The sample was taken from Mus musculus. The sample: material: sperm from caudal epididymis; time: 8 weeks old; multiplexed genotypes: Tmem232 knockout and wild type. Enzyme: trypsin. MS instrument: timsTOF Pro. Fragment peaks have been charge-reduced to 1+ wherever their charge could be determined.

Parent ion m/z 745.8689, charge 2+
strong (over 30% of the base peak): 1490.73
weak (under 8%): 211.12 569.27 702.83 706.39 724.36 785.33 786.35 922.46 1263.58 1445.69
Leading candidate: ARPEDSELSTVMR (confidence 0.90)
Modified residues: none | Molecular formula: C60H103N19O23S | Calculated mass: 1489.7195 Da | Error: +2.5 ppm | Intensity explained: 95% | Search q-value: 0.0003 | Protein: Dynein axonemal heavy chain 8 (Dnah8, Q91XQ0) | Position in protein: 2278-2290 | Species: Mus musculus | Observed mass: 1489.723 Da
Fragment ions:
211.12	b2-NH3
569.27	b5
706.39	y6
785.33	b7
922.46	y8
1263.58	y11
1490.73	precursor